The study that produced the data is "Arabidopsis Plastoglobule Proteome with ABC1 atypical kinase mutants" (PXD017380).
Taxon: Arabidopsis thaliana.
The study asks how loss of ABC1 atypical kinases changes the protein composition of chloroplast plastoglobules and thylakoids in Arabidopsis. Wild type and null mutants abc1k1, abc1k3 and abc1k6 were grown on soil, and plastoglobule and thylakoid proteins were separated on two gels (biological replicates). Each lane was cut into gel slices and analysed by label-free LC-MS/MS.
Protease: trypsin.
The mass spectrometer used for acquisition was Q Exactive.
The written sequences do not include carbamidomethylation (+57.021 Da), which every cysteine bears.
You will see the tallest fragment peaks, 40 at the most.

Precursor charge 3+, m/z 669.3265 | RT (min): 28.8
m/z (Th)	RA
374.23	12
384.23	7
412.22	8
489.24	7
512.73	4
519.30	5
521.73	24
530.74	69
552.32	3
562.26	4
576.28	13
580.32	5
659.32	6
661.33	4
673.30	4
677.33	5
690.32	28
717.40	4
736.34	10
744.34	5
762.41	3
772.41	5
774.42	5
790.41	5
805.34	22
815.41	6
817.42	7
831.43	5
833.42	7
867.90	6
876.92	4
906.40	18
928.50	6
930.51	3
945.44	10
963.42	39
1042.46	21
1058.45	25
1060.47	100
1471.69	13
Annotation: 489.24 y4; 519.30 b6; 521.73 y10-H2O^2; 530.74 y10^2; 576.28 y5; 673.30 y6-NH3; 690.32 y6; 744.34 y15^2; 805.34 y7; 815.41 b10-H2O; 833.42 b10; 867.90 y18-H2O^2; 876.92 y18^2; 906.40 y8; 928.50 b11-H2O; 945.44 y20-NH3^2; 963.42 y9; 1042.46 y10-H2O; 1060.47 y10
Best match: VGPPPAP[Oxidation]SGGLPGTDNSDQAR
Posterior probability: 0.25
Other contenders: VGPP[Oxidation]PAPSGGLPGTDNSDQAR (0.20); VGPPP[Oxidation]APSGGLPGTDNSDQAR (0.20); something else (0.35)
Too few site-determining ions to place the modification firmly.